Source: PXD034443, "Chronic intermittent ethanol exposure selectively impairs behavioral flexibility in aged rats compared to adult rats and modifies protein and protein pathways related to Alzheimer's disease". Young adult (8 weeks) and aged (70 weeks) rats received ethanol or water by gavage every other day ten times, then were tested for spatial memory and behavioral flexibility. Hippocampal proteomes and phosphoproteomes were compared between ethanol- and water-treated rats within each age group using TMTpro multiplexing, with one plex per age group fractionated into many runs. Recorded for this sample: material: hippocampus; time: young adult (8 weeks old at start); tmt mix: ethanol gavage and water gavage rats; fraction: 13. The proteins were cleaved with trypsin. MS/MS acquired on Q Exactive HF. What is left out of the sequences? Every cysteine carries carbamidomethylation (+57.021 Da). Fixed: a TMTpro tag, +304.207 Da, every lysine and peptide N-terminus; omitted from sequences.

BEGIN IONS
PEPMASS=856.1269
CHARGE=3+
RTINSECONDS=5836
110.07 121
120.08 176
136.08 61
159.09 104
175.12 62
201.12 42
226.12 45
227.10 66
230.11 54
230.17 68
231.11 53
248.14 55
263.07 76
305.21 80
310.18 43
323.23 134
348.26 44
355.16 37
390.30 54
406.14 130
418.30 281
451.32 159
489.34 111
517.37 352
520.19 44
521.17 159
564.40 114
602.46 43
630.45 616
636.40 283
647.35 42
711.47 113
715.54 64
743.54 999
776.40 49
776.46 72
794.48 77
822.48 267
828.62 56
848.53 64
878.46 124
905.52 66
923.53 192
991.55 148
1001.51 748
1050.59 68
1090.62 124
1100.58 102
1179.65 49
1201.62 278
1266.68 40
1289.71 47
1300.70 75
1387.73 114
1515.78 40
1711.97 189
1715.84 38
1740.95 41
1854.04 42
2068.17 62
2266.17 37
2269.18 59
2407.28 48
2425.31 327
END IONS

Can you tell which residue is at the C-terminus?
Residue: arginine (R).

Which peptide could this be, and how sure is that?
LAFWTQQSVTVPQELEMVR
Conf.: confident, 99%

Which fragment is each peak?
[(120.08, "imm. F"), (159.09, "imm. W"), (175.12, "y1"), (305.21, "cleaved tag"), (355.16, "internal PQE"), (390.30, "a1"), (418.30, "b1"), (489.34, "b2"), (636.40, "b3"), (647.35, "y5"), (776.40, "y6"), (794.48, "a4"), (822.48, "b4"), (905.52, "b5-H2O"), (923.53, "b5"), (1001.51, "y8"), (1100.58, "y9"), (1179.65, "b7"), (1201.62, "y10"), (1266.68, "b8"), (1300.70, "y11"), (1387.73, "y12"), (1515.78, "y13")]

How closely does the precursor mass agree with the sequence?
We calculate m/z 856.1268, so the error is +0.1 ppm.